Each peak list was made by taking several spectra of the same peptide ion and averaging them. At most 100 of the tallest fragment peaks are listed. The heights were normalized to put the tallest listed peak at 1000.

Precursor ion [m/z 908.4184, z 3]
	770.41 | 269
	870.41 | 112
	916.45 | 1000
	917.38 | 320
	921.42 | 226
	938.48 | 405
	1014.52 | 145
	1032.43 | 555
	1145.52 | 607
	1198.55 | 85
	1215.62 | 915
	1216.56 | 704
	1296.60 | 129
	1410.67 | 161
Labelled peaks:
770.41 y13-H2O^2
916.45 y7
917.38 y7+i
921.42 b9-NH3
938.48 b9
1014.52 y8-NH3
1198.55 y10-NH3
1215.62 y10
1216.56 y10+i
1296.60 y11-H2O
1410.67 y12-H2O
Candidate: SYGAGLQFNPMENVALDFSYEQSR (confidence 0.60)

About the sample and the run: Material from Escherichia coli was analysed. Which fragmentation method? HCD. Fragment tolerance: 0.5 m/z.